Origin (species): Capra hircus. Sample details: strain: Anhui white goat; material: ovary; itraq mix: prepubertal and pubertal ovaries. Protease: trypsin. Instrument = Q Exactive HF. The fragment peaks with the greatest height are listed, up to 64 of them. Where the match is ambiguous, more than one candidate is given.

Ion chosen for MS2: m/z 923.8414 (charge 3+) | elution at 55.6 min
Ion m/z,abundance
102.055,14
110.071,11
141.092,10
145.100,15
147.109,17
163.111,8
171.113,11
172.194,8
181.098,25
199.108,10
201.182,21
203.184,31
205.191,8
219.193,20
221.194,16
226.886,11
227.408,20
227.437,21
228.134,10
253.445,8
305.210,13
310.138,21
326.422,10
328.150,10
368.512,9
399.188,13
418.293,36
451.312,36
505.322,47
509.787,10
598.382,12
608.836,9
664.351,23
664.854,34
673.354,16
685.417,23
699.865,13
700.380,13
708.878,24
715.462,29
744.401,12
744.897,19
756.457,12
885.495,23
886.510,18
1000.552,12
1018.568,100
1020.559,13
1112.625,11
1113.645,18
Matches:
  (+304.21)-LSPITSDPTEAAAVGAVEASFK(+304.21), probability 90%
Modified residues: an iTRAQ 8-plex tag on the N-terminus and an iTRAQ 8-plex tag on K22 | Calculated mass: 2768.5057 Da | Bonds covered: 10 of 21 | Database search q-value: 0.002 | Organism: Capra hircus | Precursor neutral mass: 2768.502 Da | Order taken from the database: P3-I4, T5-D7, P8-V14, G15-V17
Annotation: [(102.055, "immonium E"), (228.134, "internal-AVG"), (305.210, "intact tag"), (310.138, "internal-PTE-H2O"), (328.150, "internal-PTE"), (399.188, "internal-PTEA"), (418.293, "b1"), (451.312, "y1"), (505.322, "b2"), (598.382, "y2"), (685.417, "y3"), (715.462, "b4"), (756.457, "y4"), (885.495, "y5"), (1000.552, "b7-H2O"), (1018.568, "b7"), (1112.625, "y8")]